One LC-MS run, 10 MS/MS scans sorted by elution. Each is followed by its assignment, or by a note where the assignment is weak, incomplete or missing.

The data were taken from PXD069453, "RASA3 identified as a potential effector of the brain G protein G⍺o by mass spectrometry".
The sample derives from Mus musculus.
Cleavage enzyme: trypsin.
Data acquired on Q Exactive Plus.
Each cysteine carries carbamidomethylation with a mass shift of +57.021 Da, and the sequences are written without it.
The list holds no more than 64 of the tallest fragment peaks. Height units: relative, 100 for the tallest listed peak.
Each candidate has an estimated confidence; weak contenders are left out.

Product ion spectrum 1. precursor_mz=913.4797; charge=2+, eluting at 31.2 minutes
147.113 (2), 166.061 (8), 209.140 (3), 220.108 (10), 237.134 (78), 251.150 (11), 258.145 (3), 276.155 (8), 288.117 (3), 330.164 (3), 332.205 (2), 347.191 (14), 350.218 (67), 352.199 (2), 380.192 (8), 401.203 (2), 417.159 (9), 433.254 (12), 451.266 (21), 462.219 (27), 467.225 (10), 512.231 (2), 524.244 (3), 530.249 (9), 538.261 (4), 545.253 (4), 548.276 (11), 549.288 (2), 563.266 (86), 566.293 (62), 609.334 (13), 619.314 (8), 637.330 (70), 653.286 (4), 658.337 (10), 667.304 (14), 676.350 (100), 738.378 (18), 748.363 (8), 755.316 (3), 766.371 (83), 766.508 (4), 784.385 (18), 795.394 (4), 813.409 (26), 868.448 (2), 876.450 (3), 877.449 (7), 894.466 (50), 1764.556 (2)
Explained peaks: none made
Suggested sequence: none found
Observed mass: 1824.945 Da

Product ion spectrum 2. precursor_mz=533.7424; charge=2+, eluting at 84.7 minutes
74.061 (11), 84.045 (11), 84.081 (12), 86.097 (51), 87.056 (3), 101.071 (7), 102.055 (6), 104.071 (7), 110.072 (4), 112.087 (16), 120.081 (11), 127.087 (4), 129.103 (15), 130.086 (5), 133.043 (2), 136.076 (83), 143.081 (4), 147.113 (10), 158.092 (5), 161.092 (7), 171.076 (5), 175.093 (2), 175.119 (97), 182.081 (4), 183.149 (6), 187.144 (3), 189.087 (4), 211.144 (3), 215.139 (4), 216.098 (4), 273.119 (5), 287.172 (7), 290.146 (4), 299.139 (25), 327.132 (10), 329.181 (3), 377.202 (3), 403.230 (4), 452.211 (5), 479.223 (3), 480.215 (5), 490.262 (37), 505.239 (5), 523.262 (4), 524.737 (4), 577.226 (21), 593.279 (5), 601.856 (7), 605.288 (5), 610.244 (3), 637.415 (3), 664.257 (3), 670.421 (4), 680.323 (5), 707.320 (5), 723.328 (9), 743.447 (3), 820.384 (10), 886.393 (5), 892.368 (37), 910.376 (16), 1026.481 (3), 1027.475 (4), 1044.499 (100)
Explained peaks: {"175.119": "y1 +R", "290.146": "y2 +D", "403.230": "y3 +L", "490.262": "y4 +S", "452.211": "y7++ +YLD[+21.9819]", "327.132": "b2 +YY", "577.226": "b4 +LD[+21.9819]", "664.257": "b5 +S", "892.368": "b7 +LD", "158.092": "y1-NH3", "273.119": "y2-NH3", "610.244": "y5-NH3", "723.328": "y6-NH3", "886.393": "y7-NH3", "299.139": "a2", "524.737": "precursor-H2O++", "86.097": "imm(L/I)", "112.087": "imm(R-NH3)", "136.076": "imm(Y)"}
Suggested sequence: YYLDSLDR plus a sodium ion in place of a proton (+21.982 Da), site not determined (prob. 0.90)
Protein: Guanine nucleotide-binding protein G(o) subunit alpha (Gnao1, P18872)
Residues: 155-162
Observed mass: 1065.470 Da

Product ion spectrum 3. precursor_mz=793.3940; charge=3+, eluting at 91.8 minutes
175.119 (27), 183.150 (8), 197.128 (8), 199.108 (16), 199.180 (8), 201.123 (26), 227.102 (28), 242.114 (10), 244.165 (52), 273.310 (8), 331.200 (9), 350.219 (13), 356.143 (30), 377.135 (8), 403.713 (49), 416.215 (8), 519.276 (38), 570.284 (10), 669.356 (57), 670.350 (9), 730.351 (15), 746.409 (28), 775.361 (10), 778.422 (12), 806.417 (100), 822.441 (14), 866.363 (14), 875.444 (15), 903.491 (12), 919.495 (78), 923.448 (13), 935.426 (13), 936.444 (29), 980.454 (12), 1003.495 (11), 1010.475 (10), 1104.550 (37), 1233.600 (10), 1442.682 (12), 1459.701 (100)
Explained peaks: {"244.165": "y2 +PK", "331.200": "y3 +S", "519.276": "y5 +ST", "746.409": "y7 +NI", "875.444": "y8 +E", "1003.495": "y9 +Q", "1104.550": "y10 +T", "1233.600": "y11 +E", "1459.701": "y13 +PE", "730.351": "y13++", "242.114": "b3 +PGS", "570.284": "b6 +SQL", "669.356": "b7 +V", "806.417": "b8 +H", "403.713": "b8++", "919.495": "b9 +I", "1442.682": "y13-NH3", "778.422": "a8", "199.108": "internal PE-CO", "201.123": "internal IS", "227.102": "internal PE", "350.219": "internal LVH", "356.143": "internal PEE", "416.215": "internal SSQL"}
Suggested sequence: PGSSQLVHIPEETQENISTSPK (prob. 0.90)
Molecular formula: C101H164N28O38
Theoretical neutral mass: 2377.1761 Da
Share of listed intensity explained: 79%
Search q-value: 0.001
Protein: Phospholipid phosphatase-related protein type 4 (Plppr4, Q7TME0)
Residues: 530-551
Observed mass: 2377.160 Da

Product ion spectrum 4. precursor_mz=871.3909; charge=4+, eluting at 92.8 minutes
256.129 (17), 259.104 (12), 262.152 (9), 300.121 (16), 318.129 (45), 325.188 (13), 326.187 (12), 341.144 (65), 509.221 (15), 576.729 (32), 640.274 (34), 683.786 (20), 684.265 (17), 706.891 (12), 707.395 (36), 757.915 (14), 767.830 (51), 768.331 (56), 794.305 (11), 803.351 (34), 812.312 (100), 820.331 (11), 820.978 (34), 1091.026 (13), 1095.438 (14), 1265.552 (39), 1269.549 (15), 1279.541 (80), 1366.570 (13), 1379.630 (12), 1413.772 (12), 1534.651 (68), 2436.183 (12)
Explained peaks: {"262.152": "y2 +SR", "509.221": "y4 +CS", "820.331": "y7 +SSH", "1095.438": "y10 +SST", "1279.541": "y12 +PS", "640.274": "y12++", "1366.570": "y13 +S", "683.786": "y13++", "1534.651": "y15 +PA", "767.830": "y15++", "803.351": "y16++ +A", "684.265": "b7", "812.312": "b8 +Q", "576.729": "b11++ +PQD", "1265.552": "b12 +L", "794.305": "b8-H2O", "256.129": "internal PAS", "259.104": "internal GNS", "341.144": "internal DQP", "768.331": "y15++ iso1"}
Suggested sequence: AN[+0.9840]GHSTDQPQDLLGNSLQAPASPSSSTSSHCSSR (prob. 0.80)
Observed mass: 3481.534 Da

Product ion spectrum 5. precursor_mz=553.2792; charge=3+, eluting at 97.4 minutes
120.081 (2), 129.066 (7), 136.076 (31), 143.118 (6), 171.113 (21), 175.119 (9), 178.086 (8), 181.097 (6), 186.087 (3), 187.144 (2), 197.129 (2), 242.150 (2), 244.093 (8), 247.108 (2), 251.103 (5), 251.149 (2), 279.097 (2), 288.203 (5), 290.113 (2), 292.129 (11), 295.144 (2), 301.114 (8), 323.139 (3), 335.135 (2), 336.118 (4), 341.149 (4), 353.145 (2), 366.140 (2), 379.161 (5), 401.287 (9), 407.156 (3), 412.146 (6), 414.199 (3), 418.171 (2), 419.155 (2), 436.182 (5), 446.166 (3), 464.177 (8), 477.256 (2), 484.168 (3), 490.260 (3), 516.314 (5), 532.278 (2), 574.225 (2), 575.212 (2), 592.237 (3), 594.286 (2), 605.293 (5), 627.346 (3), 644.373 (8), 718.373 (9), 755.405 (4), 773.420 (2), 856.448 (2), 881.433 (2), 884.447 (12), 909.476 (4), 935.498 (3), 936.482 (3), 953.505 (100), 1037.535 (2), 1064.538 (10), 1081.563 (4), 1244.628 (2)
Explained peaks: {"175.119": "y1 +R", "288.203": "y2 +L", "401.287": "y3 +I", "516.314": "y4 +D", "644.373": "y5 +Q", "773.420": "y6 +E", "856.448": "y7 +T[-18.0106]", "953.505": "y8 +P", "477.256": "y8++", "1081.563": "y9 +Q", "1244.628": "y10 +Y", "171.113": "b2 +IG", "242.150": "b3 +A", "414.199": "b5 +GD", "627.346": "y5-NH3", "755.405": "y6-H2O", "935.498": "y8-H2O", "936.482": "y8-NH3", "1064.538": "y9-NH3", "532.278": "y9-H2O++", "143.118": "a2", "129.066": "internal GA", "181.097": "internal PT[-18.0106]", "186.087": "internal GAG", "244.093": "internal QD", "251.103": "internal DY-CO", "279.097": "internal DY", "292.129": "internal YQ", "301.114": "internal GAGD", "336.118": "internal GDY", "407.156": "internal DYQ", "464.177": "internal GDYQ", "136.076": "imm(Y)"}
Suggested sequence: IGAGDYQPT[-18.0106]EQDILR (prob. 0.65); alternatively IGAGDYQPTE[-18.0106]QDILR (prob. 0.25)
Too few site-determining ions to place the modification firmly.
Protein: Guanine nucleotide-binding protein G(o) subunit alpha (Gnao1, P18872)
Residues: 163-177
Observed mass: 1656.816 Da

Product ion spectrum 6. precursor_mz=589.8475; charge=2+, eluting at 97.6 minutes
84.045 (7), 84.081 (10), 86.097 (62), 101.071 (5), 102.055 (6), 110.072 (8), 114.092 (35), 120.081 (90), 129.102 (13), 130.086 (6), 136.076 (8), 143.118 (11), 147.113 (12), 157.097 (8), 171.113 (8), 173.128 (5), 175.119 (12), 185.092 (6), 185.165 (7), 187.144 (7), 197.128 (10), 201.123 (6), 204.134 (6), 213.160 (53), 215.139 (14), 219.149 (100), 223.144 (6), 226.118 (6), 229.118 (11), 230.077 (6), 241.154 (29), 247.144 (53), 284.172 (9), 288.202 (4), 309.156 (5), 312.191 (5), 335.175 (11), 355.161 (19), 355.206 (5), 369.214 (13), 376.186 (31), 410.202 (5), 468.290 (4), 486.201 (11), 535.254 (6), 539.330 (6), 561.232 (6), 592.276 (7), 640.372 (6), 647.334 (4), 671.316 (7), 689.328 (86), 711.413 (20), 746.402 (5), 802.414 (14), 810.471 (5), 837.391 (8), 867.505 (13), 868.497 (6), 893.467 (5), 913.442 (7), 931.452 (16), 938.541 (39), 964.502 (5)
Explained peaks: {"147.113": "y1 +K", "284.172": "y2 +H", "355.206": "y3 +A", "539.330": "y5 +AL", "867.505": "y9", "938.541": "y10 +A", "241.154": "b2 +[+42.0106]-VV", "312.191": "b3 +A", "369.214": "b4 +G", "640.372": "b7 +VAT", "711.413": "b8 +A", "129.102": "y1-H2O", "130.086": "y1-NH3", "223.144": "b2-H2O", "114.092": "a1", "213.160": "a2", "84.081": "imm(K-NH3)", "86.097": "imm(L/I)", "110.072": "imm(H)"}
Suggested sequence: [+42.0106]-VVAGVATALAHK (prob. 0.75)
Observed mass: 1177.680 Da

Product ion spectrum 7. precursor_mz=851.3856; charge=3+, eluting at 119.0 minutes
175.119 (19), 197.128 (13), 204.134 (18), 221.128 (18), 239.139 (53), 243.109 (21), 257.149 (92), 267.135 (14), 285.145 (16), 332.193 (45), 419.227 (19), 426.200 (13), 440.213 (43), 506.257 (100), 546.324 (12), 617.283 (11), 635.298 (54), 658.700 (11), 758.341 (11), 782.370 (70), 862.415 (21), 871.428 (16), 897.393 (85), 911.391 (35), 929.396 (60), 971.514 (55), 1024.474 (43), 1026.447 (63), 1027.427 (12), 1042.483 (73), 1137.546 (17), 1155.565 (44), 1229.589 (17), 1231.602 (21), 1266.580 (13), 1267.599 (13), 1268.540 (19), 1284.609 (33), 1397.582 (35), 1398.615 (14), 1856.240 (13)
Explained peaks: none made
Suggested sequence: unidentified
Observed mass: 2551.135 Da

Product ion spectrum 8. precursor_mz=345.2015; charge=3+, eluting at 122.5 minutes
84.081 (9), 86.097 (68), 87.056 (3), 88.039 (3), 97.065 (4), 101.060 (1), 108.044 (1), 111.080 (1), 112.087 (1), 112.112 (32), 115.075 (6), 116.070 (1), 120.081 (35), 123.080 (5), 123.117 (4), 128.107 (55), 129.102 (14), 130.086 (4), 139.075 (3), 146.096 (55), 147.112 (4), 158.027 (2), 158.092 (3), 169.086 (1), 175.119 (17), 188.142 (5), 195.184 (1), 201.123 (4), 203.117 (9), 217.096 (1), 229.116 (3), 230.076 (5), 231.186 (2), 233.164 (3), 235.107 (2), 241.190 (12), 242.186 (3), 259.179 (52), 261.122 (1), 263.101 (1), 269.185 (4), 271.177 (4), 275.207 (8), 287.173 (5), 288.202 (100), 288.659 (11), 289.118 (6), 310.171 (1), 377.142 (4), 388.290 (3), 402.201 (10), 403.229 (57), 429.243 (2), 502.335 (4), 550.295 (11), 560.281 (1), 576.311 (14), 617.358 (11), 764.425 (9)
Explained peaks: {"175.119": "y1 +R", "288.202": "y2 +I", "403.229": "y3 +D", "242.186": "b2 +KL", "287.173": "b5++ +MSL", "158.092": "y1-NH3", "271.177": "y2-NH3", "84.081": "imm(K-NH3)", "86.097": "imm(L/I)", "88.039": "imm(D)", "112.087": "imm(R-NH3)"}
Suggested sequence: KLMSLGDIR picked at isotope +1 (prob. 0.98)
Molecular formula: C44H81N13O13S
Theoretical neutral mass: 1031.5798 Da
Share of listed intensity explained: 38%
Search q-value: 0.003
Protein: Dystonin (Dst, Q91ZU6)
Residues: 5672-5680
Observed mass: 1032.583 Da (M+1 peak)

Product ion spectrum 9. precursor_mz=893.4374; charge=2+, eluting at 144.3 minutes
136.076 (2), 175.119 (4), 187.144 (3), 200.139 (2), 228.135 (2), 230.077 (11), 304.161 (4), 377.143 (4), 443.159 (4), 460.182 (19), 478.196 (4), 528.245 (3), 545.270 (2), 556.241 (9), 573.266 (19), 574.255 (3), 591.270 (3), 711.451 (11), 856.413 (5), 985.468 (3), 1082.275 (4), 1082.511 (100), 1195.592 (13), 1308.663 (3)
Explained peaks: {"175.119": "y1 +R", "304.161": "y2 +E", "856.413": "y8", "985.468": "y9 +E", "1082.511": "y10 +P", "1195.592": "y11 +I", "1308.663": "y12 +L", "230.077": "b2 +DN", "377.143": "b3 +F", "478.196": "b4 +T", "591.270": "b5 +L", "460.182": "b4-H2O", "573.266": "b5-H2O", "574.255": "b5-NH3"}
Suggested sequence: DNFTLIPEGVN[-17.0265]GIEER (prob. 0.70)
Observed mass: 1784.860 Da

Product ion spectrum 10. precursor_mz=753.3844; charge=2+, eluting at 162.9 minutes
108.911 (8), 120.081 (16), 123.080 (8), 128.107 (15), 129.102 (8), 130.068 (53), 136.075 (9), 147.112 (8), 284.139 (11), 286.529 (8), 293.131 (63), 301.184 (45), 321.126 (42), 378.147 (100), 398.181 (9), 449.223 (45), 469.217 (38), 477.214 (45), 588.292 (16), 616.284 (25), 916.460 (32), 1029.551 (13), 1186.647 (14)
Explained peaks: {"147.112": "y1 +K", "301.184": "y3 +PG", "916.460": "y8", "1029.551": "y9 +L", "321.126": "b2 +[+26.0157]-MY", "378.147": "b3 +G", "477.214": "b4 +V", "129.102": "y1-H2O", "130.068": "a1", "293.131": "a2", "449.223": "a4", "284.139": "internal PW", "398.181": "internal PWN", "469.217": "internal PWNA", "616.284": "internal PWNAF", "120.081": "imm(F)", "136.075": "imm(Y)"}
Suggested sequence: [+26.0157]-MYGVLPWNAFPGK (prob. 0.90)
Theoretical neutral mass: 1504.7537 Da
Share of listed intensity explained: 89%
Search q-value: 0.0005
Protein: Myelin proteolipid protein (Plp1, P60202)
Residues: 206-218
Observed mass: 1504.754 Da